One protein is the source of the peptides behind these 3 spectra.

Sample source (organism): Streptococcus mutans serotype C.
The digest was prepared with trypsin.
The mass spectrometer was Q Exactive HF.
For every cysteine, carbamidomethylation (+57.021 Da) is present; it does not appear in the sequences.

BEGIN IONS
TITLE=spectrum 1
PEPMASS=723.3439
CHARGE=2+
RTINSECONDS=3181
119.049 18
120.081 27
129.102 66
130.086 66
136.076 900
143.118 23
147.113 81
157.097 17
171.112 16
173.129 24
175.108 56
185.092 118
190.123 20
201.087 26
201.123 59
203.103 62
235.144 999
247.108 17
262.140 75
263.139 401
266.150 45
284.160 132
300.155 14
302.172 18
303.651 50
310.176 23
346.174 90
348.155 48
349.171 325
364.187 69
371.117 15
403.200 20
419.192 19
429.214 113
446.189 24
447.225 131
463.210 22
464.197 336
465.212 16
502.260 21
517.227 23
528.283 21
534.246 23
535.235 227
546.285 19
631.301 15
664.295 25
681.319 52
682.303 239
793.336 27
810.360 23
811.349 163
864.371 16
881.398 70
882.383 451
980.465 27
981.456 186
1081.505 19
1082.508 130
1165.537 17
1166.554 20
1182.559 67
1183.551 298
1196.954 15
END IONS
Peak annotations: 147.113 y1 +K; 262.140 y2 +D; 349.171 y3 +S; 464.197 y4 +N[Deamidated]; 535.235 y5 +A; 682.303 y6 +F; 811.349 y7 +E; 882.383 y8 +A; 981.456 y9 +V; 1082.508 y10 +T; 1183.551 y11 +T; 263.139 b2 +YV; 364.187 b3 +T; 129.102 y1-H2O; 130.086 y1-NH3; 446.189 y4-H2O; 517.227 y5-H2O; 664.295 y6-H2O; 793.336 y7-H2O; 864.371 y8-H2O; 1165.537 y11-H2O; 346.174 b3-H2O; 447.225 b4-H2O; 235.144 a2; 143.118 int VA-CO; 171.112 int VA; 173.129 int VT-CO; 175.108 int TT-CO; 185.092 int TT-H2O; 201.087 int AE; 201.123 int VT; 203.103 int TT; 284.160 int VTT-H2O; 300.155 int VAE; 302.172 int VTT; 348.155 int AEF; 419.192 int AEFA; 120.081 immonium F; 136.076 immonium Y
Candidate: YVTTVAEFAN[Deamidated]SDK (secure, 99%)

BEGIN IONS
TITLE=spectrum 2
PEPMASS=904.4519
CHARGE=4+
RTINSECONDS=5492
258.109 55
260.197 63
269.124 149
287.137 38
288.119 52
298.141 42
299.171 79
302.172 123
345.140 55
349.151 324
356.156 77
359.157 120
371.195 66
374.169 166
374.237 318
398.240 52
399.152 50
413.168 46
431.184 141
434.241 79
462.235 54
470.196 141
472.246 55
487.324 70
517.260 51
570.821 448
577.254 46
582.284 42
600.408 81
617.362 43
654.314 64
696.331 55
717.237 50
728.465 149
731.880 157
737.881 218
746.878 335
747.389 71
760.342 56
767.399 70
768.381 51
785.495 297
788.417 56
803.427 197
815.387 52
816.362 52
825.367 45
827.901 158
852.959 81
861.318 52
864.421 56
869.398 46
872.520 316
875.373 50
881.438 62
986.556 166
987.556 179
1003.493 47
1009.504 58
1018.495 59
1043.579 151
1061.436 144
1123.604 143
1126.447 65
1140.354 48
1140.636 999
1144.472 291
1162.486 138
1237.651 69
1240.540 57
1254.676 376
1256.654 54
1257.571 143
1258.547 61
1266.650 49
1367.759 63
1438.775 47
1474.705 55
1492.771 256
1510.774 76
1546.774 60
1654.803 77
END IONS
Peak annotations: 260.197 y2 +IK; 374.237 y3 +N; 487.324 y4 +I; 600.408 y5 +L; 728.465 y7 +GA; 785.495 y8 +G; 872.520 y9 +S; 986.556 y10 +N; 1043.579 y11 +G; 1140.636 y12 +P; 570.821 y12^2; 1254.676 y13 +N; 1367.759 y14 +I; 302.172 b3 +TVT; 517.260 b5 +SQ; 760.342 b7 +NE; 875.373 b8 +N[Deamidated]; 1061.436 b10 +GE; 1162.486 b11 +T; 1123.604 y12-NH3; 1237.651 y13-NH3; 371.195 b4-H2O; 1144.472 b11-H2O; 1257.571 b12-H2O; 1258.547 b12-NH3; 258.109 int DAA; 269.124 int NPG; 288.119 int GET; 299.171 int NAI; 345.140 int QTD; 356.156 int PGNS; 359.157 int TDAA; 374.169 int STNA; 470.196 int PGNSGG; 987.556 y10 isotope
Candidate: TVTSQNEN[Deamidated]GETISTNAIQTDAAINPGNSGGALINIK (probable, 95%)

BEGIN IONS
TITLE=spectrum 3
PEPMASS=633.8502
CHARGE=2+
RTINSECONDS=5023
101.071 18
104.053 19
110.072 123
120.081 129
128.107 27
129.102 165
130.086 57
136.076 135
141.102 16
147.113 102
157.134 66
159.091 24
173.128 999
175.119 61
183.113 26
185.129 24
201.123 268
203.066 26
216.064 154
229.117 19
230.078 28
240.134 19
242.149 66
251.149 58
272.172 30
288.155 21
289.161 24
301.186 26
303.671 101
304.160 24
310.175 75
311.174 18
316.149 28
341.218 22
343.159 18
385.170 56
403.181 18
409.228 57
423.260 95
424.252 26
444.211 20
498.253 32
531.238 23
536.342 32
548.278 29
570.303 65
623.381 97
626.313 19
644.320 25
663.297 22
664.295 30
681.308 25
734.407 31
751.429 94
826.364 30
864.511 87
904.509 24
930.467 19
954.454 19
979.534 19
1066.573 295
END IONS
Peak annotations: 147.113 y1 +K; 310.175 y2 +Y; 423.260 y3 +L; 536.342 y4 +I; 623.381 y5 +S; 751.429 y6 +Q; 864.511 y7 +L; 979.534 y8 +D; 1066.573 y9 +S; 201.123 b2 +SI; 288.155 b3 +S; 403.181 b4 +D; 644.320 b6 +LQ; 129.102 y1-H2O; 130.086 y1-NH3; 734.407 y6-NH3; 424.252 y7-NH3^2; 183.113 b2-H2O; 385.170 b4-H2O; 498.253 b5-H2O; 626.313 b6-H2O; 173.128 a2; 203.066 int SD; 229.117 int DL; 242.149 int LQ; 316.149 int ISD; 101.071 immonium Q; 136.076 immonium Y
Candidate: SISDLQSILYK (secure, 99%)

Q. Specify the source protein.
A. Trypsin-like peptidase domain-containing protein (IGS65_007600, A0AAX1K1I7).

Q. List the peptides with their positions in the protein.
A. YVTTVAEFANSDK (167-179), TVTSQNENGETISTNAIQTDAAINPGNSGGALINIK (212-247), SISDLQSILYK (359-369).

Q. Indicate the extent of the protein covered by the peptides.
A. 60 of 402 residues; coverage 15%.